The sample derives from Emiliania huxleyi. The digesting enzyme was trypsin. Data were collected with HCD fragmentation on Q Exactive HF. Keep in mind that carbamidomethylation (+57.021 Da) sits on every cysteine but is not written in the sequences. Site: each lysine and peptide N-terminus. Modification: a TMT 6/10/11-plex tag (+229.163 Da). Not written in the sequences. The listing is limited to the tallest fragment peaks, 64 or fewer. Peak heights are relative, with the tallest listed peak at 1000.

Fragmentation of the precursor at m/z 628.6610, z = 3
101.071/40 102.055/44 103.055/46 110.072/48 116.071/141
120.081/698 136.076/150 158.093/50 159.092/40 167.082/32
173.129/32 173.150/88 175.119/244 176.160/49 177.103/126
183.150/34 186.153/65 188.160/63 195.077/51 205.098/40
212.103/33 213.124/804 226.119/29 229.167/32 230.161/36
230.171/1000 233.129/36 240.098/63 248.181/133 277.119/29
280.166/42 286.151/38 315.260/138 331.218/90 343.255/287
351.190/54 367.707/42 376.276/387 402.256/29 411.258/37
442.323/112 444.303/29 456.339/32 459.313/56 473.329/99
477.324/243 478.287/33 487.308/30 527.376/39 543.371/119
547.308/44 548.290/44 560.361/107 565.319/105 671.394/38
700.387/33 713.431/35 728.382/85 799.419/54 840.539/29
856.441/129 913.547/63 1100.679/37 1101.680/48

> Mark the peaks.
mz,ion
230.171,cleaved tag
120.081,immonium F
376.276,y1
477.324,y2
136.076,immonium Y
856.441,b6
560.361,y3-64
565.319,b3
331.218,b1
728.382,b4
459.313,y2-18
799.419,b5
102.055,immonium E
547.308,b3-18
367.707,y4-18(2+)
101.071,immonium Q
230.161,y2-18(2+)
478.287,b2
700.387,a4

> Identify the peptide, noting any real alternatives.
  TFSYAGFEQM[Oxidation]TK, probability 0.99
Further peaks fit a co-eluting peptide: LVTPISLQR [z=2] - y1 175.119, b2 442.323, b3 543.371, y6 713.431, b6 840.539, y8 913.547